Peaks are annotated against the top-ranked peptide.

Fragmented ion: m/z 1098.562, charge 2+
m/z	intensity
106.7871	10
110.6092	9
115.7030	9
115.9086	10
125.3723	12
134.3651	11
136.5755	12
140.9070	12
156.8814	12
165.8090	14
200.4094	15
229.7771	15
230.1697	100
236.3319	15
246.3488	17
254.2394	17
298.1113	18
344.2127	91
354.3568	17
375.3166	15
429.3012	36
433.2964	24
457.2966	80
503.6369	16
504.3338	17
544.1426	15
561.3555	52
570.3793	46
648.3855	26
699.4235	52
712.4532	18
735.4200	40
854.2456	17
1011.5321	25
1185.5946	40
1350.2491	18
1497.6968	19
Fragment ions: intact tag 230.1697, b1 344.2127, a2 429.3012, y2 433.2964, b2 457.2966, y3 504.3338, y4 561.3555, b3 570.3793, y5 648.3855, b4 699.4235, y6 735.4200, y8 1011.5321, b9 1185.5946, y13 1497.6968
Suggested sequence: [TMT6plex]-NLLEGGQEDFESSGAGK[TMT6plex] - 0.99
Formula: C88[13C]8H152N22[15N]2O34 | Explained intensity: 67% | Bonds covered: 10 of 16 | Neutral mass: 2195.109 Da | Peptide ends: one end was not made by the enzyme | Residues the ladder does not order: G5-D9, F10-E11, G16-K17

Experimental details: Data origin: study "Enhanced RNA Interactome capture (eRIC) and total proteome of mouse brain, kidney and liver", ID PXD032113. Sample: Mus musculus. Ex vivo enhanced RNA interactome capture (eRIC) was used to define the RNA-bound proteomes of mouse brain, kidney and liver, comparing UV-crosslinked organ cryosections with non-crosslinked controls and with the total proteome input. The proteins underwent trypsin digestion. The experiment used Orbitrap Fusion Lumos as its mass spectrometer.